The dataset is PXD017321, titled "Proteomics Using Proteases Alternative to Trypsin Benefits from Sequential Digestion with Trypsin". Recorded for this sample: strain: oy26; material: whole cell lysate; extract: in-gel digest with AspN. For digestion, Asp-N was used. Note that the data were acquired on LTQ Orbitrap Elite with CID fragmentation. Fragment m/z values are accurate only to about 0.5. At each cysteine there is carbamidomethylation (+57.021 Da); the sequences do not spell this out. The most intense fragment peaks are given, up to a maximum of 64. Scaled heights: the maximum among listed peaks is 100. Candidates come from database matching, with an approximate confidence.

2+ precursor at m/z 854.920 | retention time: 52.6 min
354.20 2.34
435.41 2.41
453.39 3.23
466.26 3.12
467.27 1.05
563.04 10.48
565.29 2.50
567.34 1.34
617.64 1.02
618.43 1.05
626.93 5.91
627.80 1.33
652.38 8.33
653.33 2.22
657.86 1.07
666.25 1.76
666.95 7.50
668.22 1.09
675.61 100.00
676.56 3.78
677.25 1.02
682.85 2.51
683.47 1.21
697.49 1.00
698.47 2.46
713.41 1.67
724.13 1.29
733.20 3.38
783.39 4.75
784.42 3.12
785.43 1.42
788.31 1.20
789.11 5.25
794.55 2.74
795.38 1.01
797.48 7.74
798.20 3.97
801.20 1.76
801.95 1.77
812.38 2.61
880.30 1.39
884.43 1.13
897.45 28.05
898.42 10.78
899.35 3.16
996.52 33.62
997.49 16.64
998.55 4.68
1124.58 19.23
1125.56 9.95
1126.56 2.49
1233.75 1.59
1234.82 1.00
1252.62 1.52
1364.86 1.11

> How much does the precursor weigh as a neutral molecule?
1707.825 Da, found by subtracting 1.00728 from the m/z and multiplying the difference by 2.

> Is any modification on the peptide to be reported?
No, none.

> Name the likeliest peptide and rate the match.
DEDPKKVNMSVGAYR
Certainty: near certain, 99%

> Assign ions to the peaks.
466.26 [y4]; 467.27 [y4 13C]; 563.04 [y10^2+]; 565.29 [y5]; 626.93 [y11^2+]; 652.38 [y6]; 653.33 [y6 13C]; 675.61 [y12^2+]; 783.39 [y7]; 794.55 [b7-H2O]; 797.48 [y14^2+]; 812.38 [b7]; 897.45 [y8]; 898.42 [y8 13C]; 996.52 [y9]; 997.49 [y9 13C]; 1124.58 [y10]; 1125.56 [y10 13C]

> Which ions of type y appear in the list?
y4, y5, y6, y7, y8, y9, y10, y11, y12 and y14.

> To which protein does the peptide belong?
Aspartate aminotransferase, cytoplasmic (aat2, O42652), residues 27 to 41.

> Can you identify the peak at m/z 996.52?
The signal at m/z 996.52 corresponds to y9, namely the last 9 residues (VNMSVGAYR), charge 1+.